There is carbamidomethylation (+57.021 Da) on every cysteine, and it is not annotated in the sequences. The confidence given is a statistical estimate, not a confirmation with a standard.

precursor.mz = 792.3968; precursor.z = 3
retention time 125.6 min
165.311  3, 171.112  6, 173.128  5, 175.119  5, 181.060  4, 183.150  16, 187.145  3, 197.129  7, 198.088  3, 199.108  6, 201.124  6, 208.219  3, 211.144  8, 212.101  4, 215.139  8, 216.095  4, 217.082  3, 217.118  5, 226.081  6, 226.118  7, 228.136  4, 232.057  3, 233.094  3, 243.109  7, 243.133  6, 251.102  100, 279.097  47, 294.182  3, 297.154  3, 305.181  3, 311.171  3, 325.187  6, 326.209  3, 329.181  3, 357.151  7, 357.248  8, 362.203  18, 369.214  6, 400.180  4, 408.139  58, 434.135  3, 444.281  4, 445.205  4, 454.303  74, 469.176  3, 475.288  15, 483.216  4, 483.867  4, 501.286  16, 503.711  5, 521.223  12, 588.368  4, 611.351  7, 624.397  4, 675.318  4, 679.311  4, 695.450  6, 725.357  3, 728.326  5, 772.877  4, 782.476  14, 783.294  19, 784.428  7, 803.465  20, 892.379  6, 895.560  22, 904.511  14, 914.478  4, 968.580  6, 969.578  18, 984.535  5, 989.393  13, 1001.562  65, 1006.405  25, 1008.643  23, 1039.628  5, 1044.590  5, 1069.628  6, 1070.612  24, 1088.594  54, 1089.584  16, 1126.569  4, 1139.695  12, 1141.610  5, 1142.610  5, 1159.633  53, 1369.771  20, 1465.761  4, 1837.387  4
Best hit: DYEIENQNPLASPTNTLLGSAK (99%)
Modifications: none; Elemental formula: C102H163N27O38; Monoisotopic mass: 2374.1652 Da; Mass error: +1.4 ppm; Intensity explained: 61%; Bonds covered: 13 of 21; Protein match: FMR1-interacting protein NUFIP2 (Nufip2, Q5F2E7); Position in protein: 615-636; Species: Mus musculus
Assigned peaks: 305.181: y3, 362.203: y4, 475.288: y5, 588.368: y6, 803.465: y8, 904.511: y9, 1001.562: y10, 501.286: y10++, 1088.594: y11, 1159.633: y12, 1369.771: y14, 984.535: y19++, 279.097: b2, 408.139: b3, 521.223: b4, 1006.405: b8, 201.124: y2-NH3, 1141.610: y12-H2O, 1142.610: y12-NH3, 989.393: b8-NH3, 251.102: a2, 171.112: internal LG, 183.150: internal PL-CO, 187.145: internal TL-CO, 197.129: internal TL-H2O, 199.108: internal PT, 211.144: internal PL, 212.101: internal NP, 215.139: internal TL, 243.109: internal NQ, 243.133: internal EI, 311.171: internal NTL-H2O, 325.187: internal NPL, 329.181: internal NTL, 357.151: internal NQN, 369.214: internal PLAS, 400.180: internal SPTN
Apparently also in the isolation window: ASTNAMLISAGLPPLK (2+, m/z 792.45): 357.248: y3, 445.205: b5, 454.303: y4, 695.450: y7, 782.476: y8, 895.560: y9, 1008.643: y10

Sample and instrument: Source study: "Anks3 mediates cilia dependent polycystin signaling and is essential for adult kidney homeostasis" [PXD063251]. Organism of origin: Mus musculus. Experimental condition: strain: Pkd1 flox/flox; Pax8rtTA; TetOCre; material: primary kidney cell culture; extract: anti-Anks3 immunoprecipitate, 75 kDa gel band. Protein digestion was performed with trypsin. Instrument = Q Exactive Plus.